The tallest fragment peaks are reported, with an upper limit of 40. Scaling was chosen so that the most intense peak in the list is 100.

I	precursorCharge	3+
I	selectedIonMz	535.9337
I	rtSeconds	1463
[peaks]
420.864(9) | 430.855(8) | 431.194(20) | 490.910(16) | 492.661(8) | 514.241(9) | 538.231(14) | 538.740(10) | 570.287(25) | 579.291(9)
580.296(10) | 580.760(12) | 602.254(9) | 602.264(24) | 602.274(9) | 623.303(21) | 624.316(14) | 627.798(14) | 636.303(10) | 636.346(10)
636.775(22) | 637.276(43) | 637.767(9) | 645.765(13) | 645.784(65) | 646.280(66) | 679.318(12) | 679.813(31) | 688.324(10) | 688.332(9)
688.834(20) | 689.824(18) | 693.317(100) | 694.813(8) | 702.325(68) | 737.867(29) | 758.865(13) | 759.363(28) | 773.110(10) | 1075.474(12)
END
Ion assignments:
  737.867 y13 2+
  1075.474 b9
  538.231 b9 2+
  602.264 b10 2+ +Q
  645.784 b11 2+ +S
  702.325 b12 2+ +L
  758.865 b13 2+ +L
  636.775 b11-H2O 2+
  637.276 b11-NH3 2+
  693.317 b12-H2O 2+
  646.280 b11 2+ 13C
Rank 1: MDTTFRDAHQSLLA
Est. probability: 0.90
Other contenders: none in contention
Chemical formula: C68H108N20O23S; Error: +10.9 ppm; Share of listed intensity explained: 54%; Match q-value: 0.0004; Neutral mass: 1604.779 Da

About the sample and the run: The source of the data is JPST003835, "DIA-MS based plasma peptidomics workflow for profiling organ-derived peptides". The sample originates from Mus musculus. No digest: the peptides were measured without adding a protease. Acquired on timsTOF HT.